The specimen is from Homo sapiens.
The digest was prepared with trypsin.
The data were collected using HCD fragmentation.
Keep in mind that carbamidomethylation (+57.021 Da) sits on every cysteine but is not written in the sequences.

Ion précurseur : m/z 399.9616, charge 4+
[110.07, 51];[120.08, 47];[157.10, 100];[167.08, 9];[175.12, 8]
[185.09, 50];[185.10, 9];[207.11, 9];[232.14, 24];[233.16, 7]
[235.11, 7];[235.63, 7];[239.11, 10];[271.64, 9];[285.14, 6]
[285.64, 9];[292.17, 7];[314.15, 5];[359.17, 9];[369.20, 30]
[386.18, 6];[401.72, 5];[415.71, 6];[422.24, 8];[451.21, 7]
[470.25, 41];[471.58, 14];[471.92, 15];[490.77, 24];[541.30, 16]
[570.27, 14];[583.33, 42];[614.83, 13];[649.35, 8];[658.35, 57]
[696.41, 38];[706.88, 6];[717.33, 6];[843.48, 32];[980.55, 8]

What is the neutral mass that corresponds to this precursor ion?
Evaluating 4 × (m/z − 1.00728) gives 1595.817 Da.

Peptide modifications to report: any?
The answer is no.

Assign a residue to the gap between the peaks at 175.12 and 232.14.
The difference is 57.02, which corresponds to glycine (G), residue mass 57.02.

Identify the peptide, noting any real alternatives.
PSPSFTHFLLTHGR 99%

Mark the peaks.
110.07 [Imm-H], 120.08 [Imm-F], 157.10 [a2], 167.08 [b2-H2O], 175.12 [y1], 185.09 [b2], 185.10 [y3^2+], 207.11 [internal-SF-CO], 232.14 [y2], 235.11 [internal-SF], 235.63 [y4^2+], 239.11 [internal-TH], 285.14 [internal-HF], 292.17 [y5^2+], 369.20 [y3], 386.18 [internal-FTH], 422.24 [y7^2+], 451.21 [b8^2+], 470.25 [y4], 471.58 [y12^3+], 471.92 [y12^3+ isotope], 490.77 [y8^2+], 541.30 [y9^2+], 570.27 [internal-PSFTH], 583.33 [y5], 649.35 [y11-H2O^2+], 658.35 [y11^2+], 696.41 [y6], 706.88 [y12^2+], 717.33 [internal-PSFTHF], 843.48 [y7], 980.55 [y8]

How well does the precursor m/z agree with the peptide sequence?
The error is -2.2 ppm, given a calculated m/z of 399.9625.